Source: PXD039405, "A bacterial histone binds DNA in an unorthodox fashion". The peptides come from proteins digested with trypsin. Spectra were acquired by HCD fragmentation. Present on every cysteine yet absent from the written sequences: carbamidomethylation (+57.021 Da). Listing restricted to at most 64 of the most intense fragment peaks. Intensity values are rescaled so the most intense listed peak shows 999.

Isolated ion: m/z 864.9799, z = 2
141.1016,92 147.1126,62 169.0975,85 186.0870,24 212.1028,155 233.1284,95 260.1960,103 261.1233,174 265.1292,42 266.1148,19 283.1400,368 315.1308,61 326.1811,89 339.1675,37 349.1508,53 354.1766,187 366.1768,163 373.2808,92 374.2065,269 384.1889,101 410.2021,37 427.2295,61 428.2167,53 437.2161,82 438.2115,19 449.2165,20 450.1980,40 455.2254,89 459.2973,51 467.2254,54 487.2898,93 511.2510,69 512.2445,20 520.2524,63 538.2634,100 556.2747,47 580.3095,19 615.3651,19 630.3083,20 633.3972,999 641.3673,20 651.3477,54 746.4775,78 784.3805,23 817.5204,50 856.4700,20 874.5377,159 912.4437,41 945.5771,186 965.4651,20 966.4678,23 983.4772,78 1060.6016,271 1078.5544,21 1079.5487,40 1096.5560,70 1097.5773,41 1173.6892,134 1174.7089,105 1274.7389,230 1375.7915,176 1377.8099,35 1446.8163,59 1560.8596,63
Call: APNATTIDAGAIPYLLK
Confidence in the match: near certain
PTMs: none
Calculated mass: 1727.9458 Da
Precursor error: -0.3 ppm
Share of listed intensity explained: 85%
Backbone bonds with an ion: 14 of 16
Taxon: Bdellovibrio bacteriovorus
Neutral mass: 1727.945 Da
Annotated peaks:
y5: 633.3972
b3: 283.1400
y10: 1060.6016
IPY internal: 374.2065
y12: 1274.7389
b4: 354.1766
y9: 945.5771
y13: 1375.7915
PY internal: 261.1233
y8: 874.5377
PN internal: 212.1028
y11: 1173.6892
y2: 260.1960
PNAT internal: 384.1889
b6-H2O: 538.2634
PY-CO internal: 233.1284
IPYL internal: 487.2898
y3: 373.2808
a2: 141.1016
a4: 326.1811
b5: 455.2254
b2: 169.0975
b5-H2O: 437.2161
y6: 746.4775
b11: 983.4772
b12: 1096.5560
y15: 1560.8596
y1: 147.1126
DAGA internal: 315.1308
a5: 427.2295
y14: 1446.8163
b7-H2O: 651.3477
y7: 817.5204
b6: 556.2747
b3-H2O: 265.1292
b10: 912.4437
b12-NH3: 1079.5487
NA internal: 186.0870
b8: 784.3805
b11-H2O isotope: 966.4678
b12-H2O: 1078.5544
b11-H2O: 965.4651
precursor-NH3²⁺: 856.4700
b3-NH3: 266.1148